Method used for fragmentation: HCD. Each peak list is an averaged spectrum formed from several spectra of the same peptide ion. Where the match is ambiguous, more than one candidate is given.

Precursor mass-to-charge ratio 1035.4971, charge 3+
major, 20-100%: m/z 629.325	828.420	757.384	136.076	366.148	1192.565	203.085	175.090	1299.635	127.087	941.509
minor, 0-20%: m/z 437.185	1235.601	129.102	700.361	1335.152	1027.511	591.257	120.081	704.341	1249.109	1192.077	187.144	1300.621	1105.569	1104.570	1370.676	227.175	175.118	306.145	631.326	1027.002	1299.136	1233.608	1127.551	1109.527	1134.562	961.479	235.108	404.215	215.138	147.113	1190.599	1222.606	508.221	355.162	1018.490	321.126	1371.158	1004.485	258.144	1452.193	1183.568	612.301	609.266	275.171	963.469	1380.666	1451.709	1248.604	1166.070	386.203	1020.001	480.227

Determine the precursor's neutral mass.
3103.469 Da, the result of (m/z minus 1.00728) times 3.

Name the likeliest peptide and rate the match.
AMYAATIESELDTEKAFEYIAGAPQEQK
Assignment confidence: confident, 99%

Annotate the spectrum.
immonium F at 120.081 | y1-H2O at 129.102 | immonium Y at 136.076 | y1 at 147.113 | a2 at 175.090 | internal-TI-CO at 187.144 | b2 at 203.085 | internal-TI at 215.138 | internal-YA at 235.108 | y2-NH3 at 258.144 | y2 at 275.171 | internal-YAA at 306.145 | internal-PQE at 355.162 | b3 at 366.148 | y3-H2O at 386.203 | y3 at 404.215 | b4 at 437.185 | a5 at 480.227 | b5 at 508.221 | b6-H2O at 591.257 | b6 at 609.266 | y5-NH3 at 612.301 | y5 at 629.325 | y6 at 700.361 | b7-H2O at 704.341 | y7 at 757.384 | y8 at 828.420 | y9 at 941.509 | y10 at 1104.570 | y10 iso1 at 1105.569 | y20++ at 1127.551 | y21-NH3++ at 1183.568 | y21++ at 1192.077 | y21++ iso1 at 1192.565 | y11 at 1233.608 | y22++ at 1248.604 | y22++ iso1 at 1249.109 | y23++ at 1299.136 | y23++ iso1 at 1299.635 | y12 at 1380.666 | y13 at 1451.709

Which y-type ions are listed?
y1, y2, y3, y5, y6, y7, y8, y9, y10, y11, y12, y13, y20, y21, y22 and y23.

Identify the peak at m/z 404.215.
That peak, m/z 404.215, is y3: the last 3 residues (EQK), charge 1+.

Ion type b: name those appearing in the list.
b2, b3, b4, b5 and b6.